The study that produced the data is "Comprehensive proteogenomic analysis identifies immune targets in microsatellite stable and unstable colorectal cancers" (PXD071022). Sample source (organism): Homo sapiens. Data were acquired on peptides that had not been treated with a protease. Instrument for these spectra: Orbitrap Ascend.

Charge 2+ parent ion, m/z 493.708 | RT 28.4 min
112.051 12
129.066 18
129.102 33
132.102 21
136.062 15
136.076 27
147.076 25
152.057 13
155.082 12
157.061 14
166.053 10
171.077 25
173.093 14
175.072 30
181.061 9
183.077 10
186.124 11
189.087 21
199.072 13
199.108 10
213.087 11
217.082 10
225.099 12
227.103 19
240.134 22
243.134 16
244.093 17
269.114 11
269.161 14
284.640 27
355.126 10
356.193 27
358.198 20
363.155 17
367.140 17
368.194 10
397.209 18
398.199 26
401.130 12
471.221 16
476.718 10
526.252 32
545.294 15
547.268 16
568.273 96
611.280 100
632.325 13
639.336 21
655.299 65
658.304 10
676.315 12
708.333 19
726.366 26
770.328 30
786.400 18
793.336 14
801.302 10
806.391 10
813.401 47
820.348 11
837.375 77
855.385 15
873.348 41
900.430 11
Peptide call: ESDSPDSHL
Confidence: very high, 99%
Lower-ranked matches: none found
PTMs: none
Bonds covered: 7 of 8
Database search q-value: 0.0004
From protein: Nucleolar protein 14 (NOP14, P78316)
Position in protein: 372-380
Species: Homo sapiens
Neutral mass: 985.401 Da
Residues whose order the peaks leave open: E1-S2
Assigned peaks: y1 at 132.10; a2 at 189.09; b2-18 at 199.07; b2 at 217.08; y2 at 269.16; y5(2+) at 284.64; y3 at 356.19; b4-18 at 401.13; y4 at 471.22; y5 at 568.27; y6 at 655.30; y7 at 770.33
Probable second peptide in the scan: SSSSLEKSY, charge 2, m/z 494.24; its peaks: b2 at 175.07; y2 at 269.11; y3 at 397.21; y4 at 526.25; y5 at 639.34; y6 at 726.37; b8 at 806.39; y7 at 813.40; y8 at 900.43